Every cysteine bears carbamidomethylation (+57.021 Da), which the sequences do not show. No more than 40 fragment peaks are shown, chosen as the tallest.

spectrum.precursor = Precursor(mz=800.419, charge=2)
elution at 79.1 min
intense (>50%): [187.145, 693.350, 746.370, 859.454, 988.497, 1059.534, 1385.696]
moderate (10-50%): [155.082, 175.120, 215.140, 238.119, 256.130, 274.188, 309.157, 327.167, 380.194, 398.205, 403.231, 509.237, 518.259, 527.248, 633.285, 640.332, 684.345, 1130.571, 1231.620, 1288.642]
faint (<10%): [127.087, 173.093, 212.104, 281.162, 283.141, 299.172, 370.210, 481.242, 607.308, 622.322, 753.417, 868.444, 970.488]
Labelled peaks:
y1 +R	175.120
y2 +V	274.188
y3 +E	403.231
y4 +D	518.259
y5 +D	633.285
y6 +L	746.370
y7 +I	859.454
y8 +E	988.497
y9 +A	1059.534
y10 +A	1130.571
y11 +T	1231.620
y12 +G	1288.642
y13 +P	1385.696
y13++	693.350
b2 +TI	215.140
y8-H2O	970.488
y11-H2O++	607.308
y13-H2O++	684.345
a2	187.145
internal PG-CO	127.087
internal PG	155.082
internal TA	173.093
internal PGT-H2O	238.119
internal PGT	256.130
internal PGTA	327.167
internal PGTAA	398.205
internal PGTAAE	527.248
Interpretation: TIPGTAAEILDDEVR (prob. 99%)
Modified residues: none | Elemental formula: C68H114N18O26 | Calculated monoisotopic mass: 1598.8152 Da | Intensity explained: 88% | Bonds covered: 13 of 14 | Neutral mass: 1598.823 Da | Residues the ladder does not order: T1-I2

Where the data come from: The origin of the sample is Methanococcus maripaludis. Cell pellets lysed in urea/thiourea, reduced with DTT, alkylated with iodoacetamide, trypsin digested, ZipTip C18 desalted; nanoLC on Acclaim PepMap C18 with label-free DDA on a Q Exactive HF via NanoMate. Experimental condition: strain: JJ (DSM 2067); genome: CP026606; material: cells; medium: McSe medium. Protease for the digest: trypsin. Acquired with HCD fragmentation.